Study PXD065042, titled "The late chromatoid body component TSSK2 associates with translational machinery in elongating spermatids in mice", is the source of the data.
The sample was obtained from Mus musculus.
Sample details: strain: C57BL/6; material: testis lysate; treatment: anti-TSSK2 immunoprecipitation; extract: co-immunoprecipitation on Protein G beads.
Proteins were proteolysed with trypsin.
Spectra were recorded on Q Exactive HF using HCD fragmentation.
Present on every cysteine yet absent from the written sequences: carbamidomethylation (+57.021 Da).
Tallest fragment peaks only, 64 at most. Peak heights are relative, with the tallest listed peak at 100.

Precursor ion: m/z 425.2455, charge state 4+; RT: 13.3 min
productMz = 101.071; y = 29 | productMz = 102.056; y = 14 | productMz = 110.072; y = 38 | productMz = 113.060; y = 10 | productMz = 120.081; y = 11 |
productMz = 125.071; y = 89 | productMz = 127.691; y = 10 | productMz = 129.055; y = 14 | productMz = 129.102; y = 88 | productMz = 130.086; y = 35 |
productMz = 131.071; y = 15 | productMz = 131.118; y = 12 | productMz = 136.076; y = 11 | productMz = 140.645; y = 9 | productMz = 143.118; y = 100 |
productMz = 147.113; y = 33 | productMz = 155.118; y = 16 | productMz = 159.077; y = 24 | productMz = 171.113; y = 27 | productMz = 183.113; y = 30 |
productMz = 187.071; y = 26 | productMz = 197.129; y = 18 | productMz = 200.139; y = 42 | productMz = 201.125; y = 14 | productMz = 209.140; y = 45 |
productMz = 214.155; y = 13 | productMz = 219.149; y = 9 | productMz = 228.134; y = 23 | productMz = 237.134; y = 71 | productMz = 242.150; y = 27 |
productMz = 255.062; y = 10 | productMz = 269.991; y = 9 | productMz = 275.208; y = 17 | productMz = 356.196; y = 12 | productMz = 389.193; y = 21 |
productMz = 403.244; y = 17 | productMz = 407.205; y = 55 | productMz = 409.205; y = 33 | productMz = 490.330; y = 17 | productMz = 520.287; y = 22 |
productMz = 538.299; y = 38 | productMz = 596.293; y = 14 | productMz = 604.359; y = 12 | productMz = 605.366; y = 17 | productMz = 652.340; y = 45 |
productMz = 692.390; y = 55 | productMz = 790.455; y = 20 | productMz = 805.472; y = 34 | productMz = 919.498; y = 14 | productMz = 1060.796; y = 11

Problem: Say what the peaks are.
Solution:
Imm-Q 101.071
Imm-H 110.072
y1-H2O 129.102
y1-NH3 130.086
y1 147.113
int. LS-H2O 183.113
int. LN-CO 200.139
int. LS 201.125
a2 209.140
int. IQ-CO 214.155
int. LN 228.134
b2 237.134
int. IQ 242.150
y2 275.208
y7^2 403.244
b4-H2O 407.205
y4 490.330
b5-H2O 520.287
b5 538.299
b11-NH3^2 596.293
y5 605.366
b6 652.340
y6 692.390
y7 805.472

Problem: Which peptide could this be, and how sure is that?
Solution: {"HVSTLNIQLSDSKKK": "99%"}